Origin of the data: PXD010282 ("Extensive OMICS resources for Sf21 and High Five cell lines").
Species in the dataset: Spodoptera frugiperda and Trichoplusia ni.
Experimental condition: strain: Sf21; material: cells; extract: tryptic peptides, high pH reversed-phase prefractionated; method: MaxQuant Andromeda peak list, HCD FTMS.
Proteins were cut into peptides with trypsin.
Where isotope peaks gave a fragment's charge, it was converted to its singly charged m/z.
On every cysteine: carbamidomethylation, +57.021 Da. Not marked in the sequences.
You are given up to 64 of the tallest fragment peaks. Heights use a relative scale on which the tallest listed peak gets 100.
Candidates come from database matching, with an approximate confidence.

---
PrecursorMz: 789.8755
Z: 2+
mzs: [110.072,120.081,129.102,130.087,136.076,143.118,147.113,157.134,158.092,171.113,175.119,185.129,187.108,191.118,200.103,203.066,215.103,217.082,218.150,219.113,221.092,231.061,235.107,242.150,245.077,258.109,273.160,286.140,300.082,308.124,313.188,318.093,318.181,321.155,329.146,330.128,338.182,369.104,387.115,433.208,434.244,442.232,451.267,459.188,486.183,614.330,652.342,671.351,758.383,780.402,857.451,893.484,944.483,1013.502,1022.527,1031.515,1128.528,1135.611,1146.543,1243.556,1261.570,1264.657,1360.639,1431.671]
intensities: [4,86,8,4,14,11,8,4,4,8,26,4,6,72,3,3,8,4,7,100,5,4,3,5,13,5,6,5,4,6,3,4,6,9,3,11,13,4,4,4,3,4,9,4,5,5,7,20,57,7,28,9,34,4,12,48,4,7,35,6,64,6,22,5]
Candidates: {"FAVDDSSVSGYIYR": "firm, 99%"}
PTMs: none
Theoretical neutral mass: 1577.7362 Da
Matched intensity: 83%
Bonds covered: 13 of 13
Precursor neutral mass: 1577.736 Da
Residues the ladder does not order: none
Fragment matches: 120.08 -> imm. F; 136.08 -> imm. Y; 143.12 -> internal AV-CO; 158.09 -> y1-NH3; 171.11 -> internal AV; 175.12 -> y1; 187.11 -> internal SV; 191.12 -> a2; 203.07 -> internal DS; 215.10 -> internal VD; 219.11 -> b2; 221.09 -> internal GY; 231.06 -> internal DD; 286.14 -> internal AVD; 300.08 -> internal DDS-H2O; 308.12 -> internal SGY; 318.09 -> internal DDS; 318.18 -> b3; 321.16 -> y2-NH3; 330.13 -> internal VDD; 338.18 -> y2; 433.21 -> b4; 434.24 -> y3-NH3; 451.27 -> y3; 614.33 -> y4; 671.35 -> y5; 758.38 -> y6; 857.45 -> y7; 944.48 -> y8; 1013.50 -> y9-H2O; 1031.52 -> y9; 1128.53 -> y10-H2O; 1146.54 -> y10; 1243.56 -> y11-H2O; 1261.57 -> y11; 1360.64 -> y12; 1431.67 -> y13